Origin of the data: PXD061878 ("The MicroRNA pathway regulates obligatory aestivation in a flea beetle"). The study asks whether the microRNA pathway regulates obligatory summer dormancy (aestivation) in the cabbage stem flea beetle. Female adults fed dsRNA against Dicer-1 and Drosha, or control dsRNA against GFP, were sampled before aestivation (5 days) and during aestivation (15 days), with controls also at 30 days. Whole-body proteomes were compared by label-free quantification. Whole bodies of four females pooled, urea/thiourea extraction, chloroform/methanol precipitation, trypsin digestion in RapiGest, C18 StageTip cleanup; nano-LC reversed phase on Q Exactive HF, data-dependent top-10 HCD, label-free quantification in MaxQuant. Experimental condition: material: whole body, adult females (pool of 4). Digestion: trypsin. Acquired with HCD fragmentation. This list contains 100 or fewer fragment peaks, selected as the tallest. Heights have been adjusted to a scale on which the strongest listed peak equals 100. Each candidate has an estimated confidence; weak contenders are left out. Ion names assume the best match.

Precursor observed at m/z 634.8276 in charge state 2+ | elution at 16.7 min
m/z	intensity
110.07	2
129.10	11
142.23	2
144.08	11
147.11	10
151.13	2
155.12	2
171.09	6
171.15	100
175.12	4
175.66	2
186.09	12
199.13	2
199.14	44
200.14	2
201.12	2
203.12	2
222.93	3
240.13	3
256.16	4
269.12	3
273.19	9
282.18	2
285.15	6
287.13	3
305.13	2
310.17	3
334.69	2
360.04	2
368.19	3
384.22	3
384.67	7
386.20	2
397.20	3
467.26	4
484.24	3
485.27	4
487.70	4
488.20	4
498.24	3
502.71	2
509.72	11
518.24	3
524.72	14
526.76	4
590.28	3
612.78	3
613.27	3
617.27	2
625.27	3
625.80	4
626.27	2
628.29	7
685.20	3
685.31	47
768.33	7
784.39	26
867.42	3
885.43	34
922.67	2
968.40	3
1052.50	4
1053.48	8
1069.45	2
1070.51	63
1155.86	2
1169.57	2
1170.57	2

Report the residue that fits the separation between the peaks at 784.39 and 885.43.
The difference is 101.04, which corresponds to threonine (T), residue mass 101.05.

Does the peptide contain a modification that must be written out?
No modification to report.

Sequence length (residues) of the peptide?
It contains 13 residues.

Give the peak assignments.
147.11 y1+; 310.17 y2+; 397.20 y3+; 484.24 y4+; 628.29 y6+; 685.31 y7+; 784.39 y8+; 885.43 y9+; 1070.51 y11+; 1169.57 y12+; 199.14 b2+; 256.16 b3+; 384.22 b4+; 485.27 b5+; 129.10 y1-H2O+; 867.42 y9-H2O+; 498.24 y10-H2O++; 1052.50 y11-H2O+; 1053.48 y11-NH3+; 526.76 y11-H2O++; 467.26 b5-H2O+; 171.15 a2+; 186.09 int GQ; 201.12 int TV; 269.12 int GQT-H2O; 285.15 int VGQ; 287.13 int GQT; 386.20 int VGQT; 1170.57 y12+ isotope

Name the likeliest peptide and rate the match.
VVGQTVGGSSSYK [99%]

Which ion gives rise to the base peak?
m/z 171.15 = a2+; the first 2 residues (VV), charge 1+, minus CO.